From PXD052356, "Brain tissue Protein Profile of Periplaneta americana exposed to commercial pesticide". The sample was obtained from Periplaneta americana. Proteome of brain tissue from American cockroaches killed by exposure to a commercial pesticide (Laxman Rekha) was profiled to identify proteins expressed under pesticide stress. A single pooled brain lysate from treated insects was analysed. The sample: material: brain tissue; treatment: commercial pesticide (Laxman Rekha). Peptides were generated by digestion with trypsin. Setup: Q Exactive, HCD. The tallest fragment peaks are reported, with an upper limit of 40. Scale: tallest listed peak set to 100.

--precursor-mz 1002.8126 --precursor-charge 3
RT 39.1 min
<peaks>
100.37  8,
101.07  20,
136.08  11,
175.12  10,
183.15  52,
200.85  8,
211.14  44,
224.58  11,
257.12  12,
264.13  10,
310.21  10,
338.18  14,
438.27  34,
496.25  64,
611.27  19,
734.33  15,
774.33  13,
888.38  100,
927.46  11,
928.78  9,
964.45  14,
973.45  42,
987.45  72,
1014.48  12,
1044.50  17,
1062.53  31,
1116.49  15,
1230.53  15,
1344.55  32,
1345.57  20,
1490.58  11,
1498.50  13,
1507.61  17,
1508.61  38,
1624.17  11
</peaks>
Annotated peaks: 175.12 [y1 +R] | 338.18 [y2 +Y] | 496.25 [y4 +GT] | 611.27 [y5 +D] | 774.33 [y6 +Y] | 888.38 [y7 +N] | 987.45 [y8 +V] | 1116.49 [y9 +E] | 1230.53 [y10 +N] | 257.12 [b3 +GAQ] | 734.33 [b7] | 1062.53 [b10 +QTV] | 964.45 [y16-NH3(2+)] | 1044.50 [b10-H2O] | 101.07 [a2] | 183.15 [internal-PI-CO] | 211.14 [internal-PI] | 310.21 [internal-VPI] | 438.27 [internal-PIVQ] | 136.08 [immonium Y]
Interpretation: GAQYSNLQTVPIVQYNNEVNYDGTYR
Match probability: 90%
PTMs: none; Precursor mass error: +0.1 ppm; Explained intensity: 70%; Bonds covered: 12 of 25; Source protein: DUF4817 domain-containing protein (ANN_00985, A0ABQ8TV72); Residues: 162-187; Protein's organism: Periplaneta americana; Measured neutral mass: 3005.416 Da; Order not shown by the fragments: G1-Q3, Y4-L7, Q8-V10, P11-N16, G23-T24